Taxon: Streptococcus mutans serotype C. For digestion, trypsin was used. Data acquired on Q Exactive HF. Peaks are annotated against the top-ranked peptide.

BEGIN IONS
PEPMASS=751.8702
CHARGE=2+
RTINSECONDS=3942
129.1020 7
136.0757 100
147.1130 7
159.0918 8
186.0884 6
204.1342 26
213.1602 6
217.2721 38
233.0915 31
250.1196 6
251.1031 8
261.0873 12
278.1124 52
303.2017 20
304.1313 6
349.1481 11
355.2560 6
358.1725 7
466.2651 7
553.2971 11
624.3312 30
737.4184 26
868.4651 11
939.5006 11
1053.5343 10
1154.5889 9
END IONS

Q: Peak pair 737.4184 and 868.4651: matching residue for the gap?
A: The observed gap, 131.0467, agrees with the residue mass of methionine (M), 131.0405.

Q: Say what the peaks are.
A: y1-18 at 129.1020, Y immonium at 136.0757, y1 at 147.1130, internal NA at 186.0884, y2 at 204.1342, internal SY-18 at 233.0915, a2 at 250.1196, internal SY at 251.1031, b2-17 at 261.0873, b2 at 278.1124, y3 at 303.2017, b3 at 349.1481, internal ATNA at 358.1725, y4 at 466.2651, y5 at 553.2971, y6 at 624.3312, y7 at 737.4184, y8 at 868.4651, y9 at 939.5006, y10 at 1053.5343, y11 at 1154.5889

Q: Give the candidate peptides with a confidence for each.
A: YNATNAMIASYVGK
P(correct): 0.99